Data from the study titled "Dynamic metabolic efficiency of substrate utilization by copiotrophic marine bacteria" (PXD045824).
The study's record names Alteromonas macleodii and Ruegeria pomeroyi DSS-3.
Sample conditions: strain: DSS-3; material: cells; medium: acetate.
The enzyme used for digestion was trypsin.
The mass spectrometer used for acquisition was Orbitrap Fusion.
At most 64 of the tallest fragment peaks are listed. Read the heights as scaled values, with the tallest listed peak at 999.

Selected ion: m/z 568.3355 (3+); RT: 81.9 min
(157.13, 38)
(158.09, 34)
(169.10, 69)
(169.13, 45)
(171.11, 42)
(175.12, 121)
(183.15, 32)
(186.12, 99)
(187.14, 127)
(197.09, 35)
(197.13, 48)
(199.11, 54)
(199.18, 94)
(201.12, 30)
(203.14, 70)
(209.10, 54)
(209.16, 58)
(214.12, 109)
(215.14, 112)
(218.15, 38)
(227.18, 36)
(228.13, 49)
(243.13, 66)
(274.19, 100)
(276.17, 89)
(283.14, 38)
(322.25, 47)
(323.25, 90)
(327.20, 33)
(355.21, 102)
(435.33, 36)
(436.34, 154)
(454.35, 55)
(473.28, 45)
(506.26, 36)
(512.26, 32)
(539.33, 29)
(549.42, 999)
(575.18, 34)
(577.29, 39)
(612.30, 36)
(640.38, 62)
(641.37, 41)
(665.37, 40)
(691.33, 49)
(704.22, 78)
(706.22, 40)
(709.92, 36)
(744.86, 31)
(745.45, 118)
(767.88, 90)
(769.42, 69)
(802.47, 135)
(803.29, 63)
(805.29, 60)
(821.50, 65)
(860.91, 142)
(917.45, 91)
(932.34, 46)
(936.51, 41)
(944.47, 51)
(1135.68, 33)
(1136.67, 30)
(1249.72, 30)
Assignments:
y2: 218.15
y3: 355.21
y5: 539.33
y6: 640.38
y7: 769.42
y13++: 709.92
y14++: 745.45
y15++: 802.47
b2: 214.12
b8: 821.50
y2-NH3: 201.12
b2-NH3: 197.09
a2: 186.12
Leading candidate: VNALRPGLIETAIHAK, probability 99%
Monoisotopic mass: 1701.9890 Da
Precursor error: -2.5 ppm
Protein: Oxidoreductase, short chain dehydrogenase/reductase family (SPO2842, Q5LPK6)
Residues: 180-195
Order not fixed by the main ion series: L4-L8, A12-I13, A15-K16